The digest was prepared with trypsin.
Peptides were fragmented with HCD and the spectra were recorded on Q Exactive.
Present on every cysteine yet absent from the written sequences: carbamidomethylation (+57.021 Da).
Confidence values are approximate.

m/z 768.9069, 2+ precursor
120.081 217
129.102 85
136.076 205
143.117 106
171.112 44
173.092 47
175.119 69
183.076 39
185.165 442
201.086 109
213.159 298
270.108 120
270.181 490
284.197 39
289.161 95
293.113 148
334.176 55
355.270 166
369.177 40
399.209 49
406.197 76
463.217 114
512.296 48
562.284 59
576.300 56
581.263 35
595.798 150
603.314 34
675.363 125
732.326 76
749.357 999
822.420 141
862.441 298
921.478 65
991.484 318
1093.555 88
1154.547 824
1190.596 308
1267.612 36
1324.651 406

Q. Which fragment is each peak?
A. {"175.12": "y1 +R", "289.16": "y2 +N", "581.26": "y4 +YE", "749.36": "y6 +PA", "862.44": "y7 +I", "991.48": "y8 +E", "1154.55": "y9 +Y", "1324.65": "y11 +GI", "213.16": "b2 +VI", "270.18": "b3 +G", "675.36": "b6 +IYE", "732.33": "y6-NH3", "185.17": "a2", "143.12": "int IG-CO", "171.11": "int IG", "284.20": "int IGI", "293.11": "int YE", "334.18": "int GIY", "406.20": "int IYE", "463.22": "int GIYE", "136.08": "imm(Y)"}

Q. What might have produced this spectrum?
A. {"VIGIYEIPAYENR": "99%"}

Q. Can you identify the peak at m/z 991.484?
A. You are looking at y8 at m/z 991.484, which corresponds to the last 8 residues (EIPAYENR), charge 1+.

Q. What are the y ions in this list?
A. y1, y2, y4, y6, y7, y8, y9 and y11.

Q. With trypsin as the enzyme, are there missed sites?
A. No missed sites.